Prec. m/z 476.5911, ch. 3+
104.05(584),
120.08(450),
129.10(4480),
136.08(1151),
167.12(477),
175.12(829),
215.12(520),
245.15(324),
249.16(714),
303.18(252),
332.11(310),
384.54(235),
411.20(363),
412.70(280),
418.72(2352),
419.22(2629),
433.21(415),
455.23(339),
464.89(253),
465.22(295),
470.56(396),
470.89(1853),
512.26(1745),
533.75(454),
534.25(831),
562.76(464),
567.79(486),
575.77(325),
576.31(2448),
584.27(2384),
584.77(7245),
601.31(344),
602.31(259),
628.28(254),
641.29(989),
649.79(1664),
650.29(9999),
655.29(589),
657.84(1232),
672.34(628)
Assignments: y1 +R at 175.12, y9 2+ at 512.26, y10 3+ +K at 384.54, y11 2+ +Y at 657.84, b5 at 576.31, y10-NH3 2+ at 567.79, a2 at 249.16, immonium M at 104.05, immonium Y at 136.08
Matches: {"LYKGNVMYAGRR": "90%"}
PTMs: none
Elemental formula: C63H102N20O16S
Error: +0.8 ppm
Matched intensity: 18%
Bonds covered: 5 of 11
Protein match: Argininosuccinate synthase (argG, B2UP27)
Protein positions: 370-381
Organism: Akkermansia muciniphila
Measured neutral mass: 1426.751 Da

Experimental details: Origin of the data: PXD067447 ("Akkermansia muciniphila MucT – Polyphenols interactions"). The analysed material came from Akkermansia muciniphila ATCC BAA-835. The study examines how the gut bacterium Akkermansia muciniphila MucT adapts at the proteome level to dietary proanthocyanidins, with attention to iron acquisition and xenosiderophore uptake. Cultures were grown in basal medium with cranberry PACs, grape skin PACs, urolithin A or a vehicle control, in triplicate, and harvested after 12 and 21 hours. Experimental condition: strain: MucT (ATCC BAA-835); material: cells; medium: basal medium; treatment: vehicle control; time: 21 h. Protease used: trypsin. Note that the data were acquired on Orbitrap Exploris 480 with HCD fragmentation.